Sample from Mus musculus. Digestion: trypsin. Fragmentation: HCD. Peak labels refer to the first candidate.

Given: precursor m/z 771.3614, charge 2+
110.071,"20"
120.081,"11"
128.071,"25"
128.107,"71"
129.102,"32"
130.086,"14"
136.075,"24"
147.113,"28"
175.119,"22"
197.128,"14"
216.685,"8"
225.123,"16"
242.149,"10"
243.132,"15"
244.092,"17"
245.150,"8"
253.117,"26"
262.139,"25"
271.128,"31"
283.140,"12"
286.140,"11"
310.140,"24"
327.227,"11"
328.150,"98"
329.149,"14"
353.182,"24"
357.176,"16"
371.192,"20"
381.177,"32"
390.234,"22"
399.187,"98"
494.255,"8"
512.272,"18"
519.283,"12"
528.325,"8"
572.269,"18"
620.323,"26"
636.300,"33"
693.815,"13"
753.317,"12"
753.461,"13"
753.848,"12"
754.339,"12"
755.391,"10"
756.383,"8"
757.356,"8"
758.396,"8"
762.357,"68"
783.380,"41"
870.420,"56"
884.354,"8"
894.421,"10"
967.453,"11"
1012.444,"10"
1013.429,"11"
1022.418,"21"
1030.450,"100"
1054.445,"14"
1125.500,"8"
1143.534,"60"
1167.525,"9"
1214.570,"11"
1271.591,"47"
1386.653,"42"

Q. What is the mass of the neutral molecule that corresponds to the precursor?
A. That works out to 1540.708 Da: (m/z − 1.00728) × 2.

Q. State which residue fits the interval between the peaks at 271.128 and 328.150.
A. A residue mass of 57.021, that of glycine (G), matches the observed gap of 57.022.

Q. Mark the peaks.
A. 147.113 is y1+; 262.139 is y2+; 390.234 is y3+; 620.323 is y5+; 783.380 is y6+; 870.420 is y7+; 1030.450 is y8+; 1143.534 is y9+; 572.269 is y9++; 1214.570 is y10+; 1271.591 is y11+; 636.300 is y11++; 693.815 is y12++; 271.128 is b2+; 328.150 is b3+; 399.187 is b4+; 512.272 is b5+; 129.102 is y1-H2O+; 130.086 is y1-NH3+; 1012.444 is y8-H2O+; 1013.429 is y8-NH3+; 253.117 is b2-H2O+; 310.140 is b3-H2O+; 381.177 is b4-H2O+; 494.255 is b5-H2O+; 128.107 is a1+; 243.132 is a2+; 371.192 is a4+; 762.357 is precursor-H2O++; 242.149 is internal-GAL; 244.092 is internal-DGA; 357.176 is internal-DGAL; 136.075 is imm. Y

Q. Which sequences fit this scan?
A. [+42.0106]-LDGALC[+57.0215]SYTEKDK (0.85)

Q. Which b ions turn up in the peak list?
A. b2, b3, b4 and b5.

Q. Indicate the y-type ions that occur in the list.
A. y1, y2, y3, y5, y6, y7, y8, y9, y10, y11 and y12.